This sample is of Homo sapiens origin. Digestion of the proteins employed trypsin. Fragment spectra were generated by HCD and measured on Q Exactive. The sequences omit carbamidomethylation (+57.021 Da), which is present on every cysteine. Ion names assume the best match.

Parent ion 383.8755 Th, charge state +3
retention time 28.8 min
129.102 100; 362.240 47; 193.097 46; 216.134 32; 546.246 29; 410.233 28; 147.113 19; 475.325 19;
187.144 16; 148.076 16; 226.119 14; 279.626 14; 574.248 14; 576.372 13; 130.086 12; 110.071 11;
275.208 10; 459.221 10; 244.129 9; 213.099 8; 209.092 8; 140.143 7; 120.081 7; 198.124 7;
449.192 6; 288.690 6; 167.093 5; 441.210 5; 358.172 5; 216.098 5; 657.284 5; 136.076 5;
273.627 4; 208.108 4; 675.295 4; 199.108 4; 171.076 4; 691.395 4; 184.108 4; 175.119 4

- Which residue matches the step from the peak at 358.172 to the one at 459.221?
  Measured gap 101.049 versus residue mass 101.048: a match to threonine (T).

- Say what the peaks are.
  y1 +K 147.113
y2 +K 275.208
y3 +S 362.240
y4 +L 475.325
y5 +T 576.372
y5++ 288.690
y6 +D 691.395
b2 +DK 244.129
b3 +N 358.172
b4 +T 459.221
b5 +D 574.248
b6 +T 675.295
y1-H2O 129.102
y1-NH3 130.086
b2-H2O 226.119
b3-NH3++ 171.076
b4-H2O 441.210
b6-H2O 657.284
a2 216.134
int(NT) 216.098

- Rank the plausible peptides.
  #1 DKNTDTLSKK: 99%

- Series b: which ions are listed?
  b2, b3, b4, b5 and b6.

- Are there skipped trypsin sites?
  Yes, 2: after K2 and K9.

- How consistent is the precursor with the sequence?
  The theoretical m/z is 383.8752, which gives an error of +0.8 ppm.

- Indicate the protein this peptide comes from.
  Filaggrin (FLG, P20930), residues 22 to 31.